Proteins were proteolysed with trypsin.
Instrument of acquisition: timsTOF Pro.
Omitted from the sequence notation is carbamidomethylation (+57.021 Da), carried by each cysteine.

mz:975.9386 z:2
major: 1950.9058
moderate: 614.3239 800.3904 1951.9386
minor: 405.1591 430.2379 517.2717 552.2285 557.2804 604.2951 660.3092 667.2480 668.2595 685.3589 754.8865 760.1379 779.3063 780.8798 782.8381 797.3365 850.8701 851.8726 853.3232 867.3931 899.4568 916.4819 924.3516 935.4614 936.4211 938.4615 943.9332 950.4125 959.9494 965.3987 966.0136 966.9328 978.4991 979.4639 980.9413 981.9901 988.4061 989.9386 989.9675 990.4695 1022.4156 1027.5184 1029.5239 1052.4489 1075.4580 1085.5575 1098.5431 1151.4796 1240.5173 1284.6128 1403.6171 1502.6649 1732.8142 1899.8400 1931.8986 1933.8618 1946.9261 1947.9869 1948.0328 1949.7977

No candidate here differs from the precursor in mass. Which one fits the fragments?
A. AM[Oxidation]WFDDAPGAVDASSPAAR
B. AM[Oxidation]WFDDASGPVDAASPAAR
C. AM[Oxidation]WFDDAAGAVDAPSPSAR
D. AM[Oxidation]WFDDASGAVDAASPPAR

Best fit: C
Matched ions (b and y): 7 for A, 7 for B, 16 for C and 7 for D.

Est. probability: 99%
Fragment annotation: {"b3": 405.1591, "y4": 430.2379, "y5": 517.2717, "b4": 552.2285, "y6": 614.3239, "b5": 667.2480, "y7": 685.3589, "y8": 800.3904, "b7": 853.3232, "y9": 899.4568, "b8": 924.3516, "p-CH4SO++": 943.9332, "p-H2O++": 966.9328, "y11": 1027.5184, "y12": 1098.5431, "b11": 1151.4796, "y14": 1284.6128, "y17": 1732.8142}